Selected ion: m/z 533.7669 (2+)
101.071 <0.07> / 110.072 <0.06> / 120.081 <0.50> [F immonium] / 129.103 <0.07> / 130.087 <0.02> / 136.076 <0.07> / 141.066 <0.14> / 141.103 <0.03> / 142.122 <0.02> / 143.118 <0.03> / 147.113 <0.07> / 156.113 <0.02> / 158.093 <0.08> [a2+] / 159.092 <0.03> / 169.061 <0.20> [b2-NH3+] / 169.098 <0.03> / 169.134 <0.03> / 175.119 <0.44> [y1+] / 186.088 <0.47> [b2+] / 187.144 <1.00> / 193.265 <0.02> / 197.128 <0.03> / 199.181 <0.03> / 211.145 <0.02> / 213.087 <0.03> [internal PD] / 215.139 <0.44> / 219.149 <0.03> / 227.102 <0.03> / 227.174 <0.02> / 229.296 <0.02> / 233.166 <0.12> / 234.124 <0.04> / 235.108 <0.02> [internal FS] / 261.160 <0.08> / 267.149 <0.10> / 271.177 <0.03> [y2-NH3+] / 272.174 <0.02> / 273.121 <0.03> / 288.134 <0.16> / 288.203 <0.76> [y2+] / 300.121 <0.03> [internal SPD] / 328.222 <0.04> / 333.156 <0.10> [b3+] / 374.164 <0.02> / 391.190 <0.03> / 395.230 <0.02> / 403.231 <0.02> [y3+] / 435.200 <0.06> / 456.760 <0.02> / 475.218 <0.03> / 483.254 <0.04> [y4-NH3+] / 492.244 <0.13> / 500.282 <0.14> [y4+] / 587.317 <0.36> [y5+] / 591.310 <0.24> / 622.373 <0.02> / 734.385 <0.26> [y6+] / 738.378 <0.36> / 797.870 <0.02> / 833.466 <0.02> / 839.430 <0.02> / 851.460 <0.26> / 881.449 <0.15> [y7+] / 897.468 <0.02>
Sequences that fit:
  ANFFSPDLR (confidence 0.99)
Modified residues: none | Elemental formula: C49H71N13O14 | Theoretical neutral mass: 1065.5243 Da | Error: -4.8 ppm | Bond coverage: 7 of 8 | Source protein: GYF domain-containing protein (NCU09657, Q7S266) | Measured neutral mass: 1065.519 Da | Order taken from the database: A1-N2

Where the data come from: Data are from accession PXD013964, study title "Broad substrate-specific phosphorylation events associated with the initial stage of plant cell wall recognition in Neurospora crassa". This sample is of Neurospora crassa origin. Sample conditions: strain: FGSC 2489; genotype: wild type; medium: Vogel's salts, pre-grown on 2% sucrose; treatment: D-galacturonic acid + L-rhamnose; dose: 1 mM each; time: 2 minute. The proteins underwent trypsin digestion. Recorded on Q Exactive.